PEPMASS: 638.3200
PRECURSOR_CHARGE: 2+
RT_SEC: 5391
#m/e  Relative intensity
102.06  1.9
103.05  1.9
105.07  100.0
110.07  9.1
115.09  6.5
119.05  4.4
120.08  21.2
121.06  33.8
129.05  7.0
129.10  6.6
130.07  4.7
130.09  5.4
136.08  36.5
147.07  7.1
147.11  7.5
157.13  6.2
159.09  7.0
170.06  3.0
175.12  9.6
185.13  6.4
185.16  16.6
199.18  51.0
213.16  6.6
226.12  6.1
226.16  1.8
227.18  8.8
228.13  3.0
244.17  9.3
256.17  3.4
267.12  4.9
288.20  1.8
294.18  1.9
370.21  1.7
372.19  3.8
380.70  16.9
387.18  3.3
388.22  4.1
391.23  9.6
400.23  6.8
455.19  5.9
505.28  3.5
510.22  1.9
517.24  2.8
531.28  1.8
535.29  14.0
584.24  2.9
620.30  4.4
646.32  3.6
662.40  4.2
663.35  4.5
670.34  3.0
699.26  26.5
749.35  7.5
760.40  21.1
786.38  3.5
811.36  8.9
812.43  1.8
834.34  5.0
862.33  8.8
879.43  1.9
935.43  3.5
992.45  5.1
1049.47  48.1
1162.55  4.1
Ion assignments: 102.06 immonium E | 120.08 immonium F | 129.10 y1-H2O | 130.09 y1-NH3 | 147.11 y1 | 159.09 immonium W | 199.18 a2 | 227.18 b2 | 228.13 internal-IGG | 294.18 y2 | 391.23 y3 | 505.28 y4 | 620.30 y5 | 749.35 y6 | 935.43 y7 | 992.45 y8 | 1049.47 y9 | 1162.55 y10
First choice: LIGGWEDNPFK
Reliability: 0.99
Mods: none; Chemical formula: C60H86N14O17; Calculated monoisotopic mass: 1274.6295 Da; Error: -3.2 ppm; Intensity explained: 31%; Bond coverage: 10 of 10; From protein: Fibrocystin-L (PKHD1L1, Q86WI1); Protein's organism: Homo sapiens; Neutral mass: 1274.625 Da; Residues whose order the peaks leave open: none

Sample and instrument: The biological source of the sample is Homo sapiens. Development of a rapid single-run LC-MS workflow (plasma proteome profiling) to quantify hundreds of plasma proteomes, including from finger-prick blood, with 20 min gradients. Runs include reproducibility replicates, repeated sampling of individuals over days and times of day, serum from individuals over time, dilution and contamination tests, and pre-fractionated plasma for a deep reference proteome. Experimental condition: extract: depleted plasma, basic reversed-phase peptide fraction; fraction: 5. Proteins were cut into peptides with trypsin. For these spectra the fragmentation method was HCD.